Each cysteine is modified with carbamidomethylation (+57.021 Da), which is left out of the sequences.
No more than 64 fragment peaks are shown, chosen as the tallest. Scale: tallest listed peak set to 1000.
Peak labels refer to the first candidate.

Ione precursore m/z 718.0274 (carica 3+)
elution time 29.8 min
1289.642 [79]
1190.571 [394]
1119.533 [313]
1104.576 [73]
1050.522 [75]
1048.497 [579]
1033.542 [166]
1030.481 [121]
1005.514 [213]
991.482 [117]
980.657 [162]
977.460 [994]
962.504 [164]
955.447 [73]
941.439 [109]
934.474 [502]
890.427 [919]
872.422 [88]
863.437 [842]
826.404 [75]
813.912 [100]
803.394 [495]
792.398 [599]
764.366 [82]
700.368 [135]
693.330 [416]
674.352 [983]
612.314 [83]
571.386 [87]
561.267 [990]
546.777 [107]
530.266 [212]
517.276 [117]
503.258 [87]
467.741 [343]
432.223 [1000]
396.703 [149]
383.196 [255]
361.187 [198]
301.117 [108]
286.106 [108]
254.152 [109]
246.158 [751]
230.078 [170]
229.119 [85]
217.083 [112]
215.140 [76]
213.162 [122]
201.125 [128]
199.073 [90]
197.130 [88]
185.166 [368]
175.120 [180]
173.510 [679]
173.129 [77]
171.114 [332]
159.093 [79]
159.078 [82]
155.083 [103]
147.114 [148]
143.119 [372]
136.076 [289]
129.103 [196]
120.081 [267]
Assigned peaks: 120.081 immonium F, 136.076 immonium Y, 143.119 a2, 155.083 int(PG), 159.078 int(AS), 171.114 b2, 175.120 y1, 199.073 int(SE-H2O), 201.125 int(VE-CO), 217.083 int(SE), 229.119 int(VE), 246.158 y2, 254.152 int(PGV), 361.187 y3, 383.196 int(PGVE), 432.223 y4, 530.266 int(PGVEF), 561.267 y5, 674.352 y6, 693.330 int(PGVEFY), 700.368 b7, 803.394 y7, 863.437 b8, 872.422 y8-H2O, 890.427 y8, 962.504 b9, 977.460 y9, 991.482 y19^2, 1030.481 y10-H2O, 1033.542 b10, 1048.497 y10, 1104.576 b11, 1119.533 y11, 1190.571 y12, 1289.642 y13
Shortlist:
1. VAPGVEFYVAAASSEIEADAR | 99%
Modifications: none; Elemental formula: C95H146N24O33; Theoretical neutral mass: 2151.0484 Da; Precursor error: +5.6 ppm; Source protein: Homoaconitase, mitochondrial (LYS4, P49367); Position in protein: 367-387

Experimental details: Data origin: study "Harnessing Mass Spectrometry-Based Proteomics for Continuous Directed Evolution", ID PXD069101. Species: Saccharomyces cerevisiae. Experimental condition: method: nano C18 LC, Orbitrap Fusion DDA, label-free. Protein cleavage by trypsin. Precursors were fragmented using HCD.